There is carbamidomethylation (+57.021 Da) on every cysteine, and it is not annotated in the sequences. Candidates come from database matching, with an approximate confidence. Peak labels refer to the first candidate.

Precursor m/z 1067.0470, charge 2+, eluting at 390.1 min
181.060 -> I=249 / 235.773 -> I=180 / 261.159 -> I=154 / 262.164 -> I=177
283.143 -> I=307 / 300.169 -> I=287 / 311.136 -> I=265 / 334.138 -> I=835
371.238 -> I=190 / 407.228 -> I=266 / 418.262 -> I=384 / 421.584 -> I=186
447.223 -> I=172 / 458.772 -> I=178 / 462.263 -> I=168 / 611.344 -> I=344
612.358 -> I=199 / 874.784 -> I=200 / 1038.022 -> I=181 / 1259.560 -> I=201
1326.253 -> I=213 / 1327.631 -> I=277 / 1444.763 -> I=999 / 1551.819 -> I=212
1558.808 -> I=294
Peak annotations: 1444.763 y(13); 334.138 b(3); 418.262 y(4); 1558.808 y(14); 447.223 b(4)
Hits:
1) ADFLQNPELSDWVTVSALK (0.90)
PTMs: none; Formula: C97H149N23O31; Monoisotopic mass: 2132.0790 Da; Precursor mass error: +0.2 ppm; Bond coverage: 5 of 18; Measured neutral mass: 2132.079 Da; Order taken from the database: A1-F3, P7-V15, S16-K19

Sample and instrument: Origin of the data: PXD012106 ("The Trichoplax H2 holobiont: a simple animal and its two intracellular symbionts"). The sample analysed here came from Trichoplax sp. H2. The sample: material: whole animals. Digestion of the proteins employed trypsin. How were the spectra acquired? On Q Exactive, using HCD.